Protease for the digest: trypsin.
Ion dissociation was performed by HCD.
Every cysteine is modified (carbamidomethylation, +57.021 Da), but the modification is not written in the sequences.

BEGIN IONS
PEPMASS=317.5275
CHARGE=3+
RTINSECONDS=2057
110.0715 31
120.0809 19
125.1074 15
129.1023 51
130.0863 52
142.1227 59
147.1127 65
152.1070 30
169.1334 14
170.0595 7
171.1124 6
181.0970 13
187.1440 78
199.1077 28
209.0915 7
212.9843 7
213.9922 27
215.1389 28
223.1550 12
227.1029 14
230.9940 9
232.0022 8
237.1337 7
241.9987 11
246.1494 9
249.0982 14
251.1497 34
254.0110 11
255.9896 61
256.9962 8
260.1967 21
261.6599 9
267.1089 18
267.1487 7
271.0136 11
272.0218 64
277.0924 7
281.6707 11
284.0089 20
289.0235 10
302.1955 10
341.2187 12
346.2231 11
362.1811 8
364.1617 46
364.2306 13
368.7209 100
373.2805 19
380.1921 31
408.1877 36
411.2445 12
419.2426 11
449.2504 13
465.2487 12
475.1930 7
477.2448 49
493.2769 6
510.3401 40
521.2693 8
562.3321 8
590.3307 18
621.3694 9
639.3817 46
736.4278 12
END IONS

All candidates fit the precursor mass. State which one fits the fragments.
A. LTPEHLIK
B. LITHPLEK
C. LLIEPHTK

Result: A, LTPEHLIK. How many b and y ions match? 10 for A, 4 for B and 2 for C.

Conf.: 0.99
Annotation:
ion	m/z
imm. H	110.0715
y1-H2O	129.1023
y1-NH3	130.0863
y1	147.1127
y3(2+)	187.1440
b2	215.1389
y6(3+)	246.1494
y2	260.1967
int EHL-H2O	362.1811
int PEH	364.1617
y6(2+)	368.7209
y3	373.2805
int EHL	380.1921
y7(2+)	419.2426
int PEHL	477.2448
int EHLI	493.2769
y4	510.3401
int PEHLI	590.3307
y5-H2O	621.3694
y5	639.3817
y6	736.4278